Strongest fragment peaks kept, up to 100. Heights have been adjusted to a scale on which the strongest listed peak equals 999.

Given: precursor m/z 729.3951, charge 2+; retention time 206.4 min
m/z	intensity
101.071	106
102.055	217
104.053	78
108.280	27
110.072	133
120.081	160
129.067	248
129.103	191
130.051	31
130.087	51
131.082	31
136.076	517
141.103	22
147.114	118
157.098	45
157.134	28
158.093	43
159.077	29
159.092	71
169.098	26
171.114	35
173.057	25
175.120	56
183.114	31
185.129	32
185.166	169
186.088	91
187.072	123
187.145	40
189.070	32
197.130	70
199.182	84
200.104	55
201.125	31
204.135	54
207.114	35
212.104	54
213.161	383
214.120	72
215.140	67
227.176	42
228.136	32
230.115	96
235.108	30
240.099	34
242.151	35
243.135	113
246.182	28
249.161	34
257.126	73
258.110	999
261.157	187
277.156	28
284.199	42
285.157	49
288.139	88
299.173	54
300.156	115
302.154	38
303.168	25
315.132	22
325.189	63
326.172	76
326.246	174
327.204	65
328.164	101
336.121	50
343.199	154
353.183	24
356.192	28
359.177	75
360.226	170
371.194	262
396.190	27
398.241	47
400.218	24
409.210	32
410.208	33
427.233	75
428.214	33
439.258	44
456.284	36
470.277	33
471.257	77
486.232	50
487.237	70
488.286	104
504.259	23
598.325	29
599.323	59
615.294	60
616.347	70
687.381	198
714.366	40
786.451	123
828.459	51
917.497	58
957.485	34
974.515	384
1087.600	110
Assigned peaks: 258.110: b3; 974.515: y10; 371.194: b4; 129.067: b2; 102.055: immonium E; 687.381: y7; 129.103: y1-H2O; 261.157: y3; 360.226: y4; 343.199: y4-NH3; 786.451: y8; 187.072: GE internal; 147.114: y1; 300.156: GEL internal; 243.135: EL internal; 1087.600: y11; 101.071: a2; 488.286: y5; 328.164: AQQ internal; 230.115: a3; 288.139: GMV internal; 199.182: LI-CO internal; 104.053: immonium M; 471.257: y5-NH3; 427.233: VAQQ internal; 359.177: GMVA internal; 257.126: QQ internal; 214.120: VGG internal; 616.347: y6; 215.140: EL-CO internal; 599.323: y6-NH3; 917.497: y9; 200.104: AQ internal; 299.173: VAQ internal; 204.135: y2; 130.087: y1-NH3; 285.157: QVG internal; 157.098: VG internal; 227.176: LI internal; 284.199: LIG internal; 302.154: IGM internal; 171.114: IG internal; 957.485: y10-NH3; 240.099: b3-H2O; 228.136: QV internal; 189.070: GM internal; 159.077: GE-CO internal; 356.192: QQV internal; 353.183: b4-H2O
Likeliest peptide: AGELIGMVAQQVGGK
How sure: secure, 99%
PTMs: none; Bond coverage: 13 of 14; Stretches of unproven order: A1-G2

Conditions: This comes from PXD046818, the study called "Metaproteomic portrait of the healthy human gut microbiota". Recorded for this sample: organism: human gut metagenome; material: feces; clinical group: healthy. The protease used was trypsin. The spectra come from orbitrap, and fragmentation was by HCD.